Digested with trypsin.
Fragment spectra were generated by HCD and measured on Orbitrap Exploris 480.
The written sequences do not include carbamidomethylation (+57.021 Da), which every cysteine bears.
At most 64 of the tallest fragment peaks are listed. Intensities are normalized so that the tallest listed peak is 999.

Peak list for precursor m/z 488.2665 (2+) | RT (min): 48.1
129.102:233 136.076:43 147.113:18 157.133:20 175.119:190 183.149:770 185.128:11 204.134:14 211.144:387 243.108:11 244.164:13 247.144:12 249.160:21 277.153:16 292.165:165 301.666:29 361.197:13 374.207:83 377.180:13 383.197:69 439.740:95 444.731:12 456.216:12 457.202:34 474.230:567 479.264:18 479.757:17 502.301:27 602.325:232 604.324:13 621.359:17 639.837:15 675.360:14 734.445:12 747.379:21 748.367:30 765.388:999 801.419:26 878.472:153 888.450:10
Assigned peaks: y1 +R at 175.119, y3 +SD at 377.180, y4 +P at 474.230, y5 +K at 602.325, y5²⁺ at 301.666, y6 +Y at 765.388, y6²⁺ at 383.197, y7 +I at 878.472, y7²⁺ at 439.740, b2 +PI at 211.144, b3 +Y at 374.207, b4 +K at 502.301, b7 +PSD at 801.419, y4-H2O at 456.216, y4-NH3 at 457.202, y6-H2O at 747.379, y6-NH3 at 748.367, a2 at 183.149, parent-H2O²⁺ at 479.264, parent-NH3²⁺ at 479.757, IY-CO internal at 249.160, IY internal at 277.153, YK internal at 292.165, imm Y at 136.076
Proposed peptides:
1. PIYKPSDR (almost certain)
PTMs: none | Elemental formula: C44H70N12O13 | Monoisotopic mass: 974.5185 Da | Mass error: -0.1 ppm | Cleavages seen: 6 of 7 | Observed mass: 974.518 Da | Cleavage: one end was not made by the enzyme | Residues whose order the peaks leave open: S6-D7